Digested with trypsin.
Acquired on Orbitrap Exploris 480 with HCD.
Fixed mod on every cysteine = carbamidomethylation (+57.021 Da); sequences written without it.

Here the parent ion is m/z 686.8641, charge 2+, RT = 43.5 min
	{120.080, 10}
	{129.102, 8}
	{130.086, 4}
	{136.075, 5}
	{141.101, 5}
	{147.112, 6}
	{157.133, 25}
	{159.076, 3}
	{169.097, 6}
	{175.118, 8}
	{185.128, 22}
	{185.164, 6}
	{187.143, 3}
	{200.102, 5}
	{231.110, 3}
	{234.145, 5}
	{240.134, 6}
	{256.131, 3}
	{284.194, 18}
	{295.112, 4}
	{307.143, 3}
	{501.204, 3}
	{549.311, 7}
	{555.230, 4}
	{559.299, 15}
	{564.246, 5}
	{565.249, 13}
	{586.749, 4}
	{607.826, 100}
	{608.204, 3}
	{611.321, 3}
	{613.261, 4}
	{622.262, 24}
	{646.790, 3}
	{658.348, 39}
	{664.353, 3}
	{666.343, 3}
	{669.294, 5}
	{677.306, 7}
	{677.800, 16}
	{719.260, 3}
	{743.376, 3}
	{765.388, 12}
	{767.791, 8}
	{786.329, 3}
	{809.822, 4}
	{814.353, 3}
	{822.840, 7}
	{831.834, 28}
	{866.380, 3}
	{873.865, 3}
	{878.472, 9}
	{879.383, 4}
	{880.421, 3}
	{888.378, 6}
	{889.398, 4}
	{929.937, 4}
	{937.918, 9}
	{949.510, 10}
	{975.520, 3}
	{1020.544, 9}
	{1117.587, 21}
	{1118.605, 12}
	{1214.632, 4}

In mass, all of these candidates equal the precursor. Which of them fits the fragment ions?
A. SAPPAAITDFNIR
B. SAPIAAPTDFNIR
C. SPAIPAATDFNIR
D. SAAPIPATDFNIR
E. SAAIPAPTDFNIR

Candidate A. Number of matched b and y ions: 12 for A, 10 for B, 7 for C, 7 for D and 7 for E.

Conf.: 99%
Peak assignments:
175.118  y1
549.311  y4
765.388  y6
878.472  y7
949.510  y8
1020.544  y9
1117.587  y10
559.299  y10^2
1214.632  y11
607.826  y11^2
159.076  b2
256.131  b3
240.134  int. PAA
120.080  F immonium